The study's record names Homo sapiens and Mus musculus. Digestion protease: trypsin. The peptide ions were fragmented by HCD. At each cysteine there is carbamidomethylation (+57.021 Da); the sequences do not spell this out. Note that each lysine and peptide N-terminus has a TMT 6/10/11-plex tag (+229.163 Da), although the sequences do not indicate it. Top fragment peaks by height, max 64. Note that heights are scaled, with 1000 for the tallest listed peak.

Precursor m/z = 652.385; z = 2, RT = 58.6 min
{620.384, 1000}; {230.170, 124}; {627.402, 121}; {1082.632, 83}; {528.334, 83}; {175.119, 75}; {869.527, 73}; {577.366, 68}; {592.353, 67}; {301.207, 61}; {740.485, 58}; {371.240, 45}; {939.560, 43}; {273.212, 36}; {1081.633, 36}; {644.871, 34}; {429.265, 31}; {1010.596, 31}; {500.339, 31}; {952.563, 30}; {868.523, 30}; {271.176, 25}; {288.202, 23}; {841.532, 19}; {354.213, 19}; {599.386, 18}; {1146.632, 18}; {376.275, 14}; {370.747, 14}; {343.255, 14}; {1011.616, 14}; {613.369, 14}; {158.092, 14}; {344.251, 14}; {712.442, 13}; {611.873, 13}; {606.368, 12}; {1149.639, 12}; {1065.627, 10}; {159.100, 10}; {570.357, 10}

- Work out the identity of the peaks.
  175.12 is y1; 288.20 is y2; 301.21 is b1; 429.27 is b3; 528.33 is b4; 627.40 is b5; 740.49 is b6; 869.53 is b7; 158.09 is y1-17; 271.18 is y2-17; 371.24 is y3-64; 613.37 is y5-64; 868.52 is y8-64; 939.56 is y9-64; 952.56 is b8-64; 273.21 is a1; 344.25 is a2; 500.34 is a4; 841.53 is a7; 620.38 is p-64^2; 230.17 is whole tag

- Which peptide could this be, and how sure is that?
  AAGVVLEM(+15.99)IR
Reliability: confident

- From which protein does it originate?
  RuvB-like 2 (RUVBL2, Q9Y230, Homo sapiens), residues 55 to 64; number of other genes with the same peptide: 1.

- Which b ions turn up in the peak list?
  b1, b3, b4, b5, b6 and b7.

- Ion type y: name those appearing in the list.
  y1 and y2.